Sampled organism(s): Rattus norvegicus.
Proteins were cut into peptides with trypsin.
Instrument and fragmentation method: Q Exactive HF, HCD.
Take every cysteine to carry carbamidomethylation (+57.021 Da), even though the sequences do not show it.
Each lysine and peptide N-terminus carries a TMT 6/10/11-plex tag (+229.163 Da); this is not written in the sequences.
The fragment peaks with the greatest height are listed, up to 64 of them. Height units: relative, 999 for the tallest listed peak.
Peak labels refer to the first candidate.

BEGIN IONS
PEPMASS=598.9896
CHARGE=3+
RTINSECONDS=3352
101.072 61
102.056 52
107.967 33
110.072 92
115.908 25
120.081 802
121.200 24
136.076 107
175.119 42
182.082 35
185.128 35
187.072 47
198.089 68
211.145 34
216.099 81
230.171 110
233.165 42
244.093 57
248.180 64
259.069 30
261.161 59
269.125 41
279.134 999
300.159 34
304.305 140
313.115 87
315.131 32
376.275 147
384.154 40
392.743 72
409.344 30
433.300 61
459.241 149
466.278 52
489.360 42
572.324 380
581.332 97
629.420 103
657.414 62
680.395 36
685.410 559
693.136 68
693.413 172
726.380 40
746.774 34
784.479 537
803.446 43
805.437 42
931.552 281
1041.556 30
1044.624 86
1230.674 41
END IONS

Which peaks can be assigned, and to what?
182.082 y1+, 279.134 y2+, 459.241 b2+, 572.324 b3+, 685.410 b4+, 784.479 b5+, 931.552 b6+, 1044.624 b7+, 657.414 a4+, 185.128 int. LA, 187.072 int. AD, 198.089 int. QS-H2O, 216.099 int. QS, 233.165 int. FL-CO, 244.093 int. DQ, 261.161 int. FL, 315.131 int. ADQ, 101.072 immonium Q, 120.081 immonium F, 136.076 immonium Y, 230.171 tag ion

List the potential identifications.
NDLIVFLADQSAPY
Assignment confidence: near certain, 99%
Other candidates: none close

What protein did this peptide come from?
T-cell immunomodulatory protein (Itfg1, Q8R4E1), residues 70 to 83 (shared; other genes: 1).

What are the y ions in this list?
y1 and y2.

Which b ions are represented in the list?
b2, b3, b4, b5, b6 and b7.